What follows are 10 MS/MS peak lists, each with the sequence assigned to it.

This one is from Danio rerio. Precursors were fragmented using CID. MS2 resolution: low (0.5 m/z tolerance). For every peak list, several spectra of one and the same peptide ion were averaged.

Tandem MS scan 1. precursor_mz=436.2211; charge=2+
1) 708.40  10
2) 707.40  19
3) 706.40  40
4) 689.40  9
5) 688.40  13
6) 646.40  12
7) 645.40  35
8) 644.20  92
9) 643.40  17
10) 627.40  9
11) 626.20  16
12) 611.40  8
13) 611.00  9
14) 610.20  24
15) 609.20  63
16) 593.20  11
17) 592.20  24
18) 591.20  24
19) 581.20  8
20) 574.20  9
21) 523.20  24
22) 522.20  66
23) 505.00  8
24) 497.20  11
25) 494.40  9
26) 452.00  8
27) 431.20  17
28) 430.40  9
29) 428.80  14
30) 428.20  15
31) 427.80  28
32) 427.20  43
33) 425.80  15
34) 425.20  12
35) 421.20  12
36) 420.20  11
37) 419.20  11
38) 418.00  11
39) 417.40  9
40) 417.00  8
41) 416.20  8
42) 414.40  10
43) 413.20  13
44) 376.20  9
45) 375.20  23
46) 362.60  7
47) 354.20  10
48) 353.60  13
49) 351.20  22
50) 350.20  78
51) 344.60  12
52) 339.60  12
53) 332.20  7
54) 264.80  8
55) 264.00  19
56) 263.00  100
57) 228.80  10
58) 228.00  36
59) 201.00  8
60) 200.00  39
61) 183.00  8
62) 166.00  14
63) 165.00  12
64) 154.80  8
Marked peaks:
166.00 y1+ +F
263.00 y2+ +P
350.20 y3+ +S
497.20 y4+ +F
644.20 y5+ +F
228.00 b2+ +NI
375.20 b3+ +F
522.20 b4+ +F
609.20 b5+ +S
706.40 b6+ +P
332.20 y3-H2O+
591.20 b5-H2O+
592.20 b5-NH3+
200.00 a2+
427.20 prec-H2O++
351.20 y3+ iso1
523.20 b4+ iso1
593.20 b5-NH3+ iso1
610.20 b5+ iso1
707.40 b6+ iso1
Interpretation: NIFFSPF
Assignment confidence: 0.98
Also possible: none close
Molecular formula: C45H58N8O10; Theoretical neutral mass: 870.4276 Da; Share of listed intensity explained: 59%; Order taken from the database: N1-I2

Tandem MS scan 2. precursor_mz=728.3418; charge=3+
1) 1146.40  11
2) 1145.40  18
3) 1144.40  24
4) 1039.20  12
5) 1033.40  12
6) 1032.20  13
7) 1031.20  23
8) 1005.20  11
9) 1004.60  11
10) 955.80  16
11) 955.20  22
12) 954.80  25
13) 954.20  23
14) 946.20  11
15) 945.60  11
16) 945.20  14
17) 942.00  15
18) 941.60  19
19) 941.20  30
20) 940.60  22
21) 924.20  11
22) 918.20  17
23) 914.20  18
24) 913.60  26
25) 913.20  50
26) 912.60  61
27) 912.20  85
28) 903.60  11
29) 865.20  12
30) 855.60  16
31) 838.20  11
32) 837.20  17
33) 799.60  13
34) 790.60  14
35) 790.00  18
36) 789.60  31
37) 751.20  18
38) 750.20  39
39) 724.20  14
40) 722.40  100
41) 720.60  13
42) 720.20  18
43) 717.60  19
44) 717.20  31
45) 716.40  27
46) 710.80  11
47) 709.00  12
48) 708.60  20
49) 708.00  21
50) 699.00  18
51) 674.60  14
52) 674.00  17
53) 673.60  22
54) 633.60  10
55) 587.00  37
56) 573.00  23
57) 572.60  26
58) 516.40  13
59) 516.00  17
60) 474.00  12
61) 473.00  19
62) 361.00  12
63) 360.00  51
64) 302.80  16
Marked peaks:
360.00 y3+ +GQR
473.00 y4+ +I
750.20 y6+ +YN
837.20 y7+ +S
924.20 y8+ +S
954.80 y17++
587.00 b5+
918.20 b8+ +M(ox)AL
1031.20 b9+ +L
516.00 b9++
1144.40 b10+ +L
572.60 b10++
673.60 b12++ +DS
717.20 b13++ +S
855.60 b15++ +YN
912.20 b16++ +I
941.20 b17++ +G
722.40 prec-H2O+++
361.00 y3+ iso1
751.20 y6+ iso1
838.20 y7+ iso1
1032.20 b9+ iso1
1145.40 b10+ iso1
Interpretation: DC(cam)PVDM(ox)ALLLDSSYNIGQR
Assignment confidence: 0.99
Also possible: none close
Molecular formula: C91H147N25O33S2; Theoretical neutral mass: 2182.0035 Da; Share of listed intensity explained: 47%; Order taken from the database: D1-C2, P3-D5, M6-L8, Y14-N15, Q18-R19

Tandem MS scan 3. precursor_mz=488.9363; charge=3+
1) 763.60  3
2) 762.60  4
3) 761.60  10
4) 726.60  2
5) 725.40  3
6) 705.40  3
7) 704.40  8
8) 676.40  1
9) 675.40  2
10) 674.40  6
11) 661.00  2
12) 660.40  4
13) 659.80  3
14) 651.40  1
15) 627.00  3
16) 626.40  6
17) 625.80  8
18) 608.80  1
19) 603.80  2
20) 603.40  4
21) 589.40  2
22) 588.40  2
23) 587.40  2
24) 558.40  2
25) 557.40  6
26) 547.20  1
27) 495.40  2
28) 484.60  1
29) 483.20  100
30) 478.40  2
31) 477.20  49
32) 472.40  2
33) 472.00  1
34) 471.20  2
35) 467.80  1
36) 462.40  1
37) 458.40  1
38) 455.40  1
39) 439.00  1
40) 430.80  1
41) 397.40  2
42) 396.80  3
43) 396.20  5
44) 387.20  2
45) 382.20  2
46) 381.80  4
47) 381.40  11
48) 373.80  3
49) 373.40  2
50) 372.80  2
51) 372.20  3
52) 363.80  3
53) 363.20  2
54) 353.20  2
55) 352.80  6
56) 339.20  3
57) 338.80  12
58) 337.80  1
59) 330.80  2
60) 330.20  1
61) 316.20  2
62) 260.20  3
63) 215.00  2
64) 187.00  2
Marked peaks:
260.20 y2+ +LK
587.40 y5+ +DVL
674.40 y6+ +S
761.60 y7+ +S
381.40 y7++
625.80 y11++
557.40 b5+
704.40 b6+ +F
352.80 b6++
603.40 b11++
483.20 prec-H2O+++
558.40 b5+ iso1
705.40 b6+ iso1
762.60 y7+ iso1
Interpretation: DVKDVFSSDVLLK
Assignment confidence: 0.99
Also possible: none close
Molecular formula: C66H109N15O22; Theoretical neutral mass: 1463.7872 Da; Share of listed intensity explained: 51%; Order taken from the database: D1-V2, K3-V5, D9-L11, L12-K13

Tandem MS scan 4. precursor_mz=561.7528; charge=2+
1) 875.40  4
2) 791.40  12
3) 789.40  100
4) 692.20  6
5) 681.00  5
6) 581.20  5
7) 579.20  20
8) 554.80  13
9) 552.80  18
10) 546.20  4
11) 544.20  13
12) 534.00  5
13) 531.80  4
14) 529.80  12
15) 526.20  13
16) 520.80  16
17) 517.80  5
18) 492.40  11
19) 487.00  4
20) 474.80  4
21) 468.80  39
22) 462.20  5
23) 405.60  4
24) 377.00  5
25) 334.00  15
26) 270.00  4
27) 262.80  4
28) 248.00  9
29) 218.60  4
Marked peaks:
248.00 y2+ +TK
377.00 y3+ +E
492.40 y4+ +D
579.20 y5+ +S
692.20 y6+ +L
789.40 y7+ +P
468.80 y8++ +M(ox)
334.00 b3+ +ADM(ox)
544.20 b5+ +PL
875.40 b8+ +SDE
526.20 b5-H2O+ or y9++
552.80 prec-H2O++
Interpretation: ADM(ox)PLSDETK
Assignment confidence: 0.99
Also possible: none close
Molecular formula: C45H75N11O20S; Theoretical neutral mass: 1121.4911 Da; Share of listed intensity explained: 70%; Order taken from the database: A1-D2, T9-K10

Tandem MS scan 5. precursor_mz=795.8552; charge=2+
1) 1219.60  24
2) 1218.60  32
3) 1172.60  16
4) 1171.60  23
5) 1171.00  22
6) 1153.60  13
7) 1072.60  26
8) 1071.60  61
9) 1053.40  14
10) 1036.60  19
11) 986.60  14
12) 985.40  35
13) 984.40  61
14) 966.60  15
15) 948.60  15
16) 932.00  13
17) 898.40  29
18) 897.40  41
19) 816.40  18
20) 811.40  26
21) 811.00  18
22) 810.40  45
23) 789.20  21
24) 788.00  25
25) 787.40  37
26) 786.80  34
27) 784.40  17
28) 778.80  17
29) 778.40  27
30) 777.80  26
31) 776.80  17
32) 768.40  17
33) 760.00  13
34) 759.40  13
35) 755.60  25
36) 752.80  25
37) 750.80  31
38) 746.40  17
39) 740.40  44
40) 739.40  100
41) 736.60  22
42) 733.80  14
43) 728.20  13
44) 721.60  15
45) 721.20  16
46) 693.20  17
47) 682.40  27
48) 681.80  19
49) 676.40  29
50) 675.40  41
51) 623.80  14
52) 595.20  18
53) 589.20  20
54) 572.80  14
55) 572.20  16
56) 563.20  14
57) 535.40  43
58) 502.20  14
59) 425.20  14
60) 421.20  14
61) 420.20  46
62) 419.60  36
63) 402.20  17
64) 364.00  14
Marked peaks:
420.20 y4+
535.40 y5+ +D
682.40 y6+ +F
739.40 y7+ +G
810.40 y8+ +A
897.40 y9+ +S
984.40 y10+ +S
1071.60 y11+ +S
1218.60 y12+ +F
1171.60 b12+
402.20 y4-H2O+
502.20 b5-H2O+
589.20 b6-H2O+
1153.60 b12-H2O+
786.80 prec-H2O++
421.20 y4+ iso1
740.40 y7+ iso1
898.40 y9+ iso1
985.40 y10+ iso1
1072.60 y11+ iso1
1172.60 b12+ iso1
1219.60 y12+ iso1
Interpretation: IGSDFSSSAGFDGSTR
Assignment confidence: 0.99
Also possible: none close
Molecular formula: C66H99N19O27; Theoretical neutral mass: 1589.6958 Da; Share of listed intensity explained: 48%; From protein: Presequence protease, mitochondrial (pitrm1, Q7ZVZ6); Residues: 365-380; Order taken from the database: I1-D4, G13-R16

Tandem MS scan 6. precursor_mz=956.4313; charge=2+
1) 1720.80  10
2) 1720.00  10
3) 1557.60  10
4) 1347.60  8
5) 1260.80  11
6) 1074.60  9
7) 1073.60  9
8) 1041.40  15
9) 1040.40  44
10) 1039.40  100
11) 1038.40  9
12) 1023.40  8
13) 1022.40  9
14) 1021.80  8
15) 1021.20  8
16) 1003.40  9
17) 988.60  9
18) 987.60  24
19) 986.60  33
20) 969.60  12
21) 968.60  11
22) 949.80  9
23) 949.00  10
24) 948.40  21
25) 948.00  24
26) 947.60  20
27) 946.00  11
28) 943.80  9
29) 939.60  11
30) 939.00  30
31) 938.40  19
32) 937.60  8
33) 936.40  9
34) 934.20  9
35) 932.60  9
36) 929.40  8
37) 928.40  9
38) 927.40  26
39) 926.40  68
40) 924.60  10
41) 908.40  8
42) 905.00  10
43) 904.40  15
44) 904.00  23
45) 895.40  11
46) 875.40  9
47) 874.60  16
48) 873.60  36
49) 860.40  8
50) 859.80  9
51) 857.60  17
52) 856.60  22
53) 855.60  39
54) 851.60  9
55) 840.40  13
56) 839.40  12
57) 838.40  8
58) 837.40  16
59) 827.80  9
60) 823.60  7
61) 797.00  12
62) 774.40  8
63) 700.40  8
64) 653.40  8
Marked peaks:
653.40 y6+
839.40 y8+ +DA
926.40 y9+ +S
1039.40 y10+ +I
774.40 b7+
873.60 b8+ +V
986.60 b9+ +I
1073.60 b10+ +S
908.40 y9-H2O+
855.60 b8-H2O+
968.60 b9-H2O+
947.60 prec-H2O++
856.60 b8-H2O+ iso1
874.60 b8+ iso1
927.40 y9+ iso1
987.60 b9+ iso1
1040.40 y10+ iso1
Interpretation: EIITETSVISDADDTESS
Assignment confidence: 0.90
Also possible: none close
Molecular formula: C77H126N18O38; Theoretical neutral mass: 1910.8480 Da; Share of listed intensity explained: 48%; Order taken from the database: E1-S7, D11-A12, D13-S18

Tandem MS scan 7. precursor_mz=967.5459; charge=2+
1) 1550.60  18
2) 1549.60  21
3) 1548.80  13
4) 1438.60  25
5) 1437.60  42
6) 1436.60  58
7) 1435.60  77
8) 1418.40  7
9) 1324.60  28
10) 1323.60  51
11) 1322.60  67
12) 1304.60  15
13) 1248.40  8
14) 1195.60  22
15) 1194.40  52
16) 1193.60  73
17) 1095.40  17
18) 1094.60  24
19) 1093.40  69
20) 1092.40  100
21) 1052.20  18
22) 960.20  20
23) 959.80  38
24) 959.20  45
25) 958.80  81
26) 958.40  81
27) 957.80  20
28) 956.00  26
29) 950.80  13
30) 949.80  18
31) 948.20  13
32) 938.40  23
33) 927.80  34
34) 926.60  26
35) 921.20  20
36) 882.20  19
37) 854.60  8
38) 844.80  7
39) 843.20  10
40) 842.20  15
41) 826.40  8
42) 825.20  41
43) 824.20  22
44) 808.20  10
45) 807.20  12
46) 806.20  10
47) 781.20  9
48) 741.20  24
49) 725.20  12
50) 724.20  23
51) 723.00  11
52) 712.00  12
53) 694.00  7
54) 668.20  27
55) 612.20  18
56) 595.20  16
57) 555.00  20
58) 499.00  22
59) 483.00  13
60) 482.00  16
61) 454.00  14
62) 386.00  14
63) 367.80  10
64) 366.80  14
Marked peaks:
366.80 y3+ +GYK
454.00 y4+ +S
555.00 y5+ +T
668.20 y6+ +L
781.20 y7+ +L
882.20 y8+ +T
1092.40 y10+ +PI
1193.60 y11+ +T
1322.60 y12+ +E
1435.60 y13+ +I
1548.80 y14+ +I
386.00 b4+
499.00 b5+ +I
612.20 b6+ +I
741.20 b7+ +E
842.20 b8+ +T
1304.60 y12-H2O+
1418.40 y13-NH3+
844.80 y16-H2O++
482.00 b5-NH3+
595.20 b6-NH3+
724.20 b7-NH3+
824.20 b8-H2O+
825.20 b8-NH3+
921.20 b9-H2O+
1248.40 b12-H2O+
1549.60 b15-H2O+
958.80 prec-H2O++
725.20 b7-NH3+ iso1
843.20 b8+ iso1
1093.40 y10+ iso1
1194.40 y11+ iso1
1323.60 y12+ iso1
1436.60 y13+ iso1
1550.60 b15-H2O+ iso1
Interpretation: LNSAIIETPITLLTSGYK
Assignment confidence: 0.99
Also possible: none close
Molecular formula: C88H148N20O28; Theoretical neutral mass: 1933.0772 Da; Share of listed intensity explained: 63%; Order taken from the database: L1-A4, P9-I10, G16-K18

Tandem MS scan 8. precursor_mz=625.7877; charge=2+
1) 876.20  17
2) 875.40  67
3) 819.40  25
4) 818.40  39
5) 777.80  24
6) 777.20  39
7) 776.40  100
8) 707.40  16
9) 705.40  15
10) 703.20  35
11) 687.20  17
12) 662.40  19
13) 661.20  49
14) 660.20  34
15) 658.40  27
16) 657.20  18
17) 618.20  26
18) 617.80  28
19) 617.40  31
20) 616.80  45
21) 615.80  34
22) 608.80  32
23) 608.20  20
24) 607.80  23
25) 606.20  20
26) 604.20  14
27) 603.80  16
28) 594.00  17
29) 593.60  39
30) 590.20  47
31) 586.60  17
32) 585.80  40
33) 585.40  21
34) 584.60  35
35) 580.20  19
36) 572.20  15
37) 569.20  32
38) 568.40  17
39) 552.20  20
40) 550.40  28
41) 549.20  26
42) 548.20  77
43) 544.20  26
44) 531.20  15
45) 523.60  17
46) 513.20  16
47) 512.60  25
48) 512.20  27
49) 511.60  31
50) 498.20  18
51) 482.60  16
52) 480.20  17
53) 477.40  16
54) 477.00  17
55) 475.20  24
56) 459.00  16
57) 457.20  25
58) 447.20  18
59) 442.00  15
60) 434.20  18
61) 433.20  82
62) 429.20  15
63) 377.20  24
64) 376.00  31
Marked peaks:
433.20 y4+
548.20 y5+ +D
661.20 y6+ +L
776.40 y7+ +D
875.40 y8+ +V
511.60 y9++ +M(ox)
569.20 y10++ +D
475.20 b4+
590.20 b5+ +D
703.20 b6+ +L
818.40 b7+ +D
457.20 b4-H2O+
572.20 b5-H2O+
447.20 a4+
376.00 b3+ or y3+
616.80 prec-H2O++
434.20 y4+ iso1
549.20 y5+ iso1
819.40 b7+ iso1
Interpretation: IDM(ox)VDLDGSNR
Assignment confidence: 0.99
Also possible: none close
Molecular formula: C49H83N15O21S; Theoretical neutral mass: 1249.5609 Da; Share of listed intensity explained: 44%; Order taken from the database: G8-R11

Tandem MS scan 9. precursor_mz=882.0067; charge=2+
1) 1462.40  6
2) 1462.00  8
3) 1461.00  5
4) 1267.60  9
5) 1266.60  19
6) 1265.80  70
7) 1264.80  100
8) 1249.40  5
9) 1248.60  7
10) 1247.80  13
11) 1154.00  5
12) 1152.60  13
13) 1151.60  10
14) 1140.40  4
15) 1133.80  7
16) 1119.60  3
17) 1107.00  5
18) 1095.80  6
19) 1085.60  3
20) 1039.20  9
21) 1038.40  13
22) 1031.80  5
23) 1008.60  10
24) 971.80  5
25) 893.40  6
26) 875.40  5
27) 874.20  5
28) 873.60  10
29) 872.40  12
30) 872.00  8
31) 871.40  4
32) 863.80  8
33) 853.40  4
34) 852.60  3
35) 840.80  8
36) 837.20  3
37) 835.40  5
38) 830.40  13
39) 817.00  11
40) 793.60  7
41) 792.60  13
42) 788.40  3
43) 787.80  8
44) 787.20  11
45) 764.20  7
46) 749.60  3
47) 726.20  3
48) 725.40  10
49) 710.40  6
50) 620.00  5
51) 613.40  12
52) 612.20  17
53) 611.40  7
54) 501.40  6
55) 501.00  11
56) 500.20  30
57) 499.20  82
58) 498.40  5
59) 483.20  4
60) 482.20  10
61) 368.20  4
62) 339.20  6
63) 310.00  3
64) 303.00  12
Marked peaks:
303.00 y3+ +LGN
499.20 y5+ +PV
612.20 y6+ +I
853.40 y8+ +QL
1152.60 y11+ +NNA
498.40 b5+
611.40 b6+ +L
1151.60 b11+
1264.80 b12+ +I
482.20 y5-NH3+
835.40 y8-H2O+
893.40 b9-NH3+
725.40 b7+ or y7+
1038.40 y10+ or b10+
1247.80 b12-NH3+ or y12-H2O+
500.20 y5+ iso1
Interpretation: AVDLVLNNAQLIPVLGN
Assignment confidence: 0.99
Also possible: none close
Molecular formula: C79H135N21O24; Theoretical neutral mass: 1761.9989 Da; Share of listed intensity explained: 46%; Order taken from the database: A1-V5, N7-A9, Q10-L11, P13-V14, L15-N17

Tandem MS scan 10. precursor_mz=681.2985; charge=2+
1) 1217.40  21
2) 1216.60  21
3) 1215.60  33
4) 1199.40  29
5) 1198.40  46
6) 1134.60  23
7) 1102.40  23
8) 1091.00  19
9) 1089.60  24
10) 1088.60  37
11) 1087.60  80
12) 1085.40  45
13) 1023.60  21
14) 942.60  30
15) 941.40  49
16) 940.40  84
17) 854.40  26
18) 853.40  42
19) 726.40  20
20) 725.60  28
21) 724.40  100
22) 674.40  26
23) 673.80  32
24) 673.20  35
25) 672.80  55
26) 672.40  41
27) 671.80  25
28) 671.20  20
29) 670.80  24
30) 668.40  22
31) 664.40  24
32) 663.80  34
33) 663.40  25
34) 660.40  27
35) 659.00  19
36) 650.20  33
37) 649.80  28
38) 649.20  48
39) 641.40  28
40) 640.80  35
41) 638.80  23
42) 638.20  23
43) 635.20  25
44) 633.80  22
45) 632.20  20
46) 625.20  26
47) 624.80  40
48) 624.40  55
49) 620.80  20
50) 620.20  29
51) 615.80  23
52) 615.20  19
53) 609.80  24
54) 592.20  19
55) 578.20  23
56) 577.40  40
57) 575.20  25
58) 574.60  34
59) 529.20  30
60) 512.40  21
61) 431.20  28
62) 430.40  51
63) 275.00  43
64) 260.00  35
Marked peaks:
260.00 y2+ +IK
430.40 y4+ +GL
577.40 y5+ +M(ox)
724.40 y6+ +F
853.40 y7+ +E
940.40 y8+ +S
1087.60 y9+ +M(ox)
624.40 y10++ +C(cam)
275.00 b2+ +NC(cam)
638.20 b5+ +M(ox)SE
1102.40 b9+
1215.60 b10+ +I
620.20 b5-H2O+
672.40 prec-H2O++
725.60 y6+ iso1
854.40 y7+ iso1
941.40 y8+ iso1
1088.60 y9+ iso1
1216.60 b10+ iso1
Interpretation: NC(cam)M(ox)SEFM(ox)GLIK
Assignment confidence: 0.99
Also possible: none close
Molecular formula: C56H92N14O19S3; Theoretical neutral mass: 1360.5825 Da; Share of listed intensity explained: 40%; Order taken from the database: G8-L9